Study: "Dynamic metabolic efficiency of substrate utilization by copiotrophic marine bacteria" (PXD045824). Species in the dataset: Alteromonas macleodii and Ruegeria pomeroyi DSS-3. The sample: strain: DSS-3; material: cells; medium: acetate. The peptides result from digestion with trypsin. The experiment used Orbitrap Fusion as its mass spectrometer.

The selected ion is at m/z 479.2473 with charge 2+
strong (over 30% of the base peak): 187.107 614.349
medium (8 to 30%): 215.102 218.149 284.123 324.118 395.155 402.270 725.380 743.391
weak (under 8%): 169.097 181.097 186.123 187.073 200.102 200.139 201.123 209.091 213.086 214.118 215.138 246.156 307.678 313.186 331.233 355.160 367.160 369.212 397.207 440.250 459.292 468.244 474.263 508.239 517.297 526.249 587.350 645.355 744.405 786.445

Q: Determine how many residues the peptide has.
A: Residues: 9.

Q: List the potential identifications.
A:
1. DVEPDALAK	0.99

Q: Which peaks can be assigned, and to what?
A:
- y2, 218.149
- y3, 331.233
- y4, 402.270
- y5, 517.297
- y6, 614.349
- y6++, 307.678
- y7, 743.391
- b2, 215.102
- y2-H2O, 200.139
- y2-NH3, 201.123
- y7-H2O, 725.380
- a2, 187.107
- internal PD, 213.086
- internal PDA, 284.123
- internal PDAL, 397.207
- internal PDALA, 468.244